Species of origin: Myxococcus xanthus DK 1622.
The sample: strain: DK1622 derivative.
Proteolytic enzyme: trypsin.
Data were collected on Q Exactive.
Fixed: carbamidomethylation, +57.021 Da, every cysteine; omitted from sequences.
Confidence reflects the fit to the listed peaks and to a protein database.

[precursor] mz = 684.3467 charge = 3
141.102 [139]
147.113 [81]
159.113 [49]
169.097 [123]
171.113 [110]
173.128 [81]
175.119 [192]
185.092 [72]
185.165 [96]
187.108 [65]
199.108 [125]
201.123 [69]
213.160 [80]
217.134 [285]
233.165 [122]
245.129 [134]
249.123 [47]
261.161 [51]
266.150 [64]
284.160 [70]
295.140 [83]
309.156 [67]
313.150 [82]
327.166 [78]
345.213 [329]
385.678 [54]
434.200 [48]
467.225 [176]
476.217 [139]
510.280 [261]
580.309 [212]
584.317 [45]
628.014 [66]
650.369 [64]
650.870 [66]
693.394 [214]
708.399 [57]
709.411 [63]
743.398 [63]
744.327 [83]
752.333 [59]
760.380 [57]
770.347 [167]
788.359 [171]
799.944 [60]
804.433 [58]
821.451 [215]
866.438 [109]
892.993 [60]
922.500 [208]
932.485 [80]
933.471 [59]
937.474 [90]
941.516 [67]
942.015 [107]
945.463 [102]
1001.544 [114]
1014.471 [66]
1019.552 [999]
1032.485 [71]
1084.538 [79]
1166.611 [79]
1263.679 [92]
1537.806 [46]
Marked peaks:
m/z 175.119: y1 +R
m/z 467.225: y3 +YE
m/z 580.309: y4 +L
m/z 693.394: y5 +L
m/z 821.451: y6 +Q
m/z 922.500: y7 +T
m/z 1019.552: y8 +P
m/z 510.280: y8++
m/z 1166.611: y9 +F
m/z 1263.679: y10 +P
m/z 476.217: b4
m/z 788.359: b8
m/z 1032.485: b10 +PF
m/z 804.433: y6-NH3
m/z 1001.544: y8-H2O
m/z 770.347: b8-H2O
m/z 385.678: b8-H2O++
m/z 1014.471: b10-H2O
m/z 171.113: int TP-CO
m/z 199.108: int TP
m/z 217.134: int PF-CO
m/z 245.129: int PF
m/z 309.156: int PTQ-H2O
m/z 313.150: int TPGG
m/z 327.166: int PTQ
Top hit: MDKTPGGTPFPTQLLYER
Estimated confidence: confident
Molecular formula: C92H143N23O28S; Intensity explained: 58%; Bonds covered: 10 of 17; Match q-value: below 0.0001; Taxon: Myxococcus xanthus; Neutral mass: 2050.018 Da